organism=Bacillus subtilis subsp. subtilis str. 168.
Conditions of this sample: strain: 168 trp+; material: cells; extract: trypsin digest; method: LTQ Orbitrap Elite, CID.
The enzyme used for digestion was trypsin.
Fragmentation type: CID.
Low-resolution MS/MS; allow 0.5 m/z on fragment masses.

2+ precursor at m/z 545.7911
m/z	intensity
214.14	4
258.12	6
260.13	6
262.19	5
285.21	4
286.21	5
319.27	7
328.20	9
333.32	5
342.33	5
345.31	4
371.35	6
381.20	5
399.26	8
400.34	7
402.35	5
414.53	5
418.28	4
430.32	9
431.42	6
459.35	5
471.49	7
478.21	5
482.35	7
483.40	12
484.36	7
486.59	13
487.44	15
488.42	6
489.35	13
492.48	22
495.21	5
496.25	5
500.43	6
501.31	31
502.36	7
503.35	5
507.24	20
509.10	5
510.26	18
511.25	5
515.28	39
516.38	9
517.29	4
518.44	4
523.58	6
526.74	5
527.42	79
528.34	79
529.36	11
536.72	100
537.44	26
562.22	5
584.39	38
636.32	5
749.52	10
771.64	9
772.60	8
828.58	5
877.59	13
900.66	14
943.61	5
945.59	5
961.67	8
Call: VNKLESTQTA, probability 99%
Modifications: none | Formula: C45H79N13O18 | Precursor mass error: +1.0 ppm | Explained intensity: 35% | Bond coverage: 7 of 9 | Neutral mass: 1089.568 Da | Termini: one end was not made by the enzyme | Order not shown by the fragments: V1-N2, S6-T7
Fragment annotation:
214.14	4	b(2)
258.12	6	unassigned
260.13	6	unassigned
262.19	5	unassigned
285.21	4	unassigned
286.21	5	unassigned
319.27	7	y(3)
328.20	9	unassigned
333.32	5	unassigned
342.33	5	b(3)
345.31	4	unassigned
371.35	6	unassigned
381.20	5	unassigned
399.26	8	unassigned
400.34	7	unassigned
402.35	5	y(4)-H2O
414.53	5	unassigned
418.28	4	unassigned
430.32	9	y(8)-H2O^2
431.42	6	unassigned
459.35	5	unassigned
471.49	7	unassigned
478.21	5	unassigned
482.35	7	unassigned
483.40	12	unassigned
484.36	7	unassigned
486.59	13	unassigned
487.44	15	y(9)-H2O^2
488.42	6	unassigned
489.35	13	y(5)-H2O
492.48	22	unassigned
495.21	5	unassigned
496.25	5	unassigned
500.43	6	unassigned
501.31	31	b(9)^2
502.36	7	unassigned
503.35	5	unassigned
507.24	20	y(5)
509.10	5	unassigned
510.26	18	unassigned
511.25	5	unassigned
515.28	39	unassigned
516.38	9	unassigned
517.29	4	unassigned
518.44	4	unassigned
523.58	6	unassigned
526.74	5	unassigned
527.42	79	unassigned
528.34	79	unassigned
529.36	11	unassigned
536.72	100	precursor-H2O^2
537.44	26	unassigned
562.22	5	unassigned
584.39	38	b(5)
636.32	5	y(6)
749.52	10	y(7)
771.64	9	unassigned
772.60	8	unassigned
828.58	5	unassigned
877.59	13	y(8)
900.66	14	b(8)
943.61	5	unassigned
945.59	5	unassigned
961.67	8	unassigned